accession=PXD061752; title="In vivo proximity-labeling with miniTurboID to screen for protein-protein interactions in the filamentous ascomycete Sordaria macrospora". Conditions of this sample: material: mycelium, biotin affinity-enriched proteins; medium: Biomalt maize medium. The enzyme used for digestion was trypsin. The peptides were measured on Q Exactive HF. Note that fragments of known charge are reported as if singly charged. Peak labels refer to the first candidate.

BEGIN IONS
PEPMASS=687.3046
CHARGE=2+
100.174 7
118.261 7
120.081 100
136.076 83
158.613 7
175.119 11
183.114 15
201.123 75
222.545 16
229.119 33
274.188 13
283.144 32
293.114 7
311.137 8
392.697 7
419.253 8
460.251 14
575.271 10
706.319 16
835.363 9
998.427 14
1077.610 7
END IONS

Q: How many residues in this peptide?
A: Number of residues: 11.

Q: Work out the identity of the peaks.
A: 175.119 (y1), 274.188 (y2), 460.251 (y4), 706.319 (y6), 835.363 (y7), 998.427 (y8), 229.119 (b2), 201.123 (a2), 283.144 (int FY-CO), 293.114 (int YE), 311.137 (int FY), 120.081 (immonium F), 136.076 (immonium Y)

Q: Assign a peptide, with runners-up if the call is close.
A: EVFYEMN[+0.9840]GEVR
Chance of being right: 99%

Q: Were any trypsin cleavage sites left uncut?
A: It has none.

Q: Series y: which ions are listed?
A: y1, y2, y4, y6, y7 and y8.

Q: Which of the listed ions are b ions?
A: b2.